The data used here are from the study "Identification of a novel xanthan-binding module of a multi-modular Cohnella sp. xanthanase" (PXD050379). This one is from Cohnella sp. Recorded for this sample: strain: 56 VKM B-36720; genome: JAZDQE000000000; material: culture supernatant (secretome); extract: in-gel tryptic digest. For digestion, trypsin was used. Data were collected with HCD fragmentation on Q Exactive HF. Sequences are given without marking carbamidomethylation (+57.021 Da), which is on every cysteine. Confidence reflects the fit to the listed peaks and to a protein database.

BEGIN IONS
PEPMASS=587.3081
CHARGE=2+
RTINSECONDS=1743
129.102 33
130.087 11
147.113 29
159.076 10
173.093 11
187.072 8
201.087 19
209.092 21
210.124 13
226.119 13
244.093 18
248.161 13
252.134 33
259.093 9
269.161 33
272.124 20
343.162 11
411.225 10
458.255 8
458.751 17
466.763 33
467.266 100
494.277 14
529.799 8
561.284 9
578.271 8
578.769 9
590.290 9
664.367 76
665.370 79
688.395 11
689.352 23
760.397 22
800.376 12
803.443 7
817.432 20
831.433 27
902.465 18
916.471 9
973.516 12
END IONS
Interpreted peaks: 129.102 (y1-H2O), 130.087 (y1-NH3), 147.113 (y1), 159.076 (a2), 187.072 (b2), 244.093 (b3), 494.277 (y9²⁺), 529.799 (y10²⁺), 688.395 (y6), 800.376 (b8), 817.432 (y7)
Candidate peptides:
1. DAGIEEGKNLK (high)
Formula: C49H84N14O19
Calculated mass: 1172.6037 Da
Precursor mass error: -1.8 ppm
Share of listed intensity explained: 21%
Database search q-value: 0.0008
Source protein: ABC transporter substrate-binding protein (KB449_26775, A0ABT6TNZ4)
Location: 83-93
Neutral mass: 1172.602 Da
Order not fixed by the main ion series: E6-K8, N9-L10